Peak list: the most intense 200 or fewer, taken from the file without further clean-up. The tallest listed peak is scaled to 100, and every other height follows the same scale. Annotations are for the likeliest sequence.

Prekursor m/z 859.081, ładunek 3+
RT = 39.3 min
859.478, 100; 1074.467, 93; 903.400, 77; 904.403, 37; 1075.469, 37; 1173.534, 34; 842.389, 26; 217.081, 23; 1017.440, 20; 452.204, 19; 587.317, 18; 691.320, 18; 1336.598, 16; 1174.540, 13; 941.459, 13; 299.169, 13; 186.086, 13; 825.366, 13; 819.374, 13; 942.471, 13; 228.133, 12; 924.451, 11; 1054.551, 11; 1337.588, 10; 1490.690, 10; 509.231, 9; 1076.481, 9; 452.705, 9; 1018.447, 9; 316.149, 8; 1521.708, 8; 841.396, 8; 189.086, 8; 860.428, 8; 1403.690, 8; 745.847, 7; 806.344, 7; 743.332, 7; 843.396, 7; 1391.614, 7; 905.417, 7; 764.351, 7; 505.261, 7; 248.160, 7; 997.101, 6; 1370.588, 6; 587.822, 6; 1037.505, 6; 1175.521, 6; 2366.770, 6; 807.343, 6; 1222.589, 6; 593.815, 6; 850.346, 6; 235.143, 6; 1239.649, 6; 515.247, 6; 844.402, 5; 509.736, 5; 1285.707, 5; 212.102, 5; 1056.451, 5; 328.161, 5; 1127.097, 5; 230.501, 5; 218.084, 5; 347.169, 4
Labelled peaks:
* 248.160 = y2
* 505.261 = y5
* 691.320 = y7
* 806.344 = y8
* 903.400 = y9
* 452.204 = y9(2+)
* 1017.440 = y10
* 509.231 = y10(2+)
* 1074.467 = y11
* 1173.534 = y12
* 1336.598 = y13
* 217.081 = b2
* 316.149 = b3
* 515.247 = b5
* 743.332 = b7
* 842.389 = b8
* 941.459 = b9
* 1054.551 = b10
* 1239.649 = b12
* 1056.451 = y11-18
* 825.366 = b8-17
* 924.451 = b9-17
* 1037.505 = b10-17
* 1222.589 = b12-17
* 189.086 = a2
* 186.086 = AN internal
* 212.102 = NP internal
* 228.133 = VQ internal
* 299.169 = VQA internal
* 328.161 = NNV internal
* 218.084 = b2 isotope
* 452.705 = y9(2+) isotope
* 509.736 = y10(2+) isotope
* 807.343 = y8 isotope
* 843.396 = b8 isotope
* 844.402 = b8 2nd isotope
* 904.403 = y9 isotope
* 942.471 = b9 isotope
* 1018.447 = y10 isotope
* 1075.469 = y11 isotope
* 1076.481 = y11 2nd isotope
* 1174.540 = y12 isotope
Call: SEVQANNVVLGQYVGNPDGEGEATK
Assignment confidence: very high, 99%
Could also be: -
Monoisotopic mass: 2574.2198 Da
Bond coverage: 16 of 24
Protein match: Glucose-6-phosphate 1-dehydrogenase (G6PD, P11413)
Position in protein: 296-320
Neutral mass: 2574.221 Da

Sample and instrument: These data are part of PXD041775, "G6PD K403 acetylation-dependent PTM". Sample source (organism): Homo sapiens. Experimental condition: strain: HEK293T; material: immunoprecipitated Flag-tagged G6PD (gel band); extract: anti-Flag immunoprecipitation, in-gel tryptic digest. Digestion protease: trypsin. Recorded with HCD fragmentation (instrument: Q Exactive).